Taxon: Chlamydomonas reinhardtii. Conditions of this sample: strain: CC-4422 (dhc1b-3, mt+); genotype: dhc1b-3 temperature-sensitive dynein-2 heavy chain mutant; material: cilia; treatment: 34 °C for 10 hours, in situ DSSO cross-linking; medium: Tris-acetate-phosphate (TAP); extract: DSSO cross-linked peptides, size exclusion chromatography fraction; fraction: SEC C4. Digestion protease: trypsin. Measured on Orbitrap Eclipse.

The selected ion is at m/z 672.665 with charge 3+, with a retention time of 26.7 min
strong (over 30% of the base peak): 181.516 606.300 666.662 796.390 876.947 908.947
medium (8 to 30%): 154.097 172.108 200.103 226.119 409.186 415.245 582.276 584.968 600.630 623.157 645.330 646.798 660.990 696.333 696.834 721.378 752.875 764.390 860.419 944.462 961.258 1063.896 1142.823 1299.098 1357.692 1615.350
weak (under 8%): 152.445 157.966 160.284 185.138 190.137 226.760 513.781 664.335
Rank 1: QAPQSLVRPGIDTEDSM[Oxidation]R
Confidence in the match: high
Elemental formula: C82H138N26O31S; Calculated mass: 2014.9742 Da; Share of listed intensity explained: 59%; Bonds covered: 8 of 17; Taxon: Chlamydomonas reinhardtii; Stretches of unproven order: R8-D15, S16-R18
Assigned peaks:
ion	m/z
a2	172.108
b2	200.103
y3	409.186
y16³⁺	606.300
y11²⁺	646.798
y12-CH4SO²⁺	664.335
parent-H2O³⁺	666.662
y12²⁺	696.333
y13²⁺	752.875
y14-CH4SO²⁺	764.390
y14²⁺	796.390
y15²⁺	860.419
y16-CH4SO²⁺	876.947
y16²⁺	908.947
y17²⁺	944.462